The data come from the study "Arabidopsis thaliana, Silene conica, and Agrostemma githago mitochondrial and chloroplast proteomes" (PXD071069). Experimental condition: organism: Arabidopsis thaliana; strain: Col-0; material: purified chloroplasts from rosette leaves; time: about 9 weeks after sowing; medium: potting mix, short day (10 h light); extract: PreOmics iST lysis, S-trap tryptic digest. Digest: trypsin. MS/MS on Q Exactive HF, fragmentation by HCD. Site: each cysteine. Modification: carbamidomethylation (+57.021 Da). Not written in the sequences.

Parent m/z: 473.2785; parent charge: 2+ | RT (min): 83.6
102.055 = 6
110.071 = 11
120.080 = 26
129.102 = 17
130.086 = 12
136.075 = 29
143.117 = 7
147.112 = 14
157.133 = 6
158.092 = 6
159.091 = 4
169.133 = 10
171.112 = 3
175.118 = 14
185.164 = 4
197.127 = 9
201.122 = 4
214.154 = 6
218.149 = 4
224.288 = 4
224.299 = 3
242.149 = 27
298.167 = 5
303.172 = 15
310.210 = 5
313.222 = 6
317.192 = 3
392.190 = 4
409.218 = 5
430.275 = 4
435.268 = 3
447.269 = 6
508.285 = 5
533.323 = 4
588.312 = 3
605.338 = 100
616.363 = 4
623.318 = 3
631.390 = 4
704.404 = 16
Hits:
* AGIVPVSFR (prob. 95%)
Chemical formula: C44H72N12O11
Calculated mass: 944.5444 Da
Error: -2.0 ppm
Cleavages seen: 5 of 8
Measured neutral mass: 944.542 Da
Residues whose order the peaks leave open: A1-I3, S7-F8
Fragment matches:
m/z 605.34: y5
m/z 242.15: b3
m/z 120.08: immonium F
m/z 704.40: y6
m/z 303.17: y5²⁺
m/z 175.12: y1
m/z 169.13: int VP-CO
m/z 197.13: int VP
m/z 143.12: int GI-CO
m/z 158.09: y1-NH3
m/z 214.15: a3
m/z 508.29: y4
m/z 409.22: y3
m/z 310.21: int IVP
m/z 392.19: y3-NH3
m/z 171.11: int GI
m/z 588.31: y5-NH3